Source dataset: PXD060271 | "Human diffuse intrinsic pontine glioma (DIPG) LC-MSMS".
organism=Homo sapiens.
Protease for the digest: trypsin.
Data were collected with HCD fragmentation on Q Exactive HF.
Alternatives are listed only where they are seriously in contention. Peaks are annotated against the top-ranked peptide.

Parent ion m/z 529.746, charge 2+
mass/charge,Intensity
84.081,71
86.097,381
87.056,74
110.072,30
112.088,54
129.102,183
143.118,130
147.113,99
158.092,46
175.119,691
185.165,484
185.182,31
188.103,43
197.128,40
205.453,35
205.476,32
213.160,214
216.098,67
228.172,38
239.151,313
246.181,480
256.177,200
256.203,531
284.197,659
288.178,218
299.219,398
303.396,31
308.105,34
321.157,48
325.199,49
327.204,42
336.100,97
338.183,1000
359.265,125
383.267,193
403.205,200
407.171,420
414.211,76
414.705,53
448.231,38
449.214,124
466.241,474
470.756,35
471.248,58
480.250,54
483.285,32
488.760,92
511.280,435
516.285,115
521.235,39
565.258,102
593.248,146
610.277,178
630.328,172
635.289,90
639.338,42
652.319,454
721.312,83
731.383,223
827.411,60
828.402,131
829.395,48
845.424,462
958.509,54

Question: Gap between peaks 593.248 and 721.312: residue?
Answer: Observed 128.064, residue mass 128.059, matched to glutamine (Q).

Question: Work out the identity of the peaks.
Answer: {"y1": 175.119, "y2": 338.183, "y3": 466.241, "y4": 652.319, "b2": 256.177, "b3": 407.171, "b4": 593.248, "b5": 721.312, "y1-NH3": 158.092, "y2-NH3": 321.157, "y3-H2O": 448.231, "y3-NH3": 449.214, "y4-NH3": 635.289, "b2-NH3": 239.151, "a4": 565.258, "p-NH3++": 521.235, "immonium R-NH3": 112.088}

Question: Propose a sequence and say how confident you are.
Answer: VRC(triox)WQYR
Probability: 0.90
Could also be: none in contention

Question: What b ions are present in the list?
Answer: b2, b3, b4 and b5.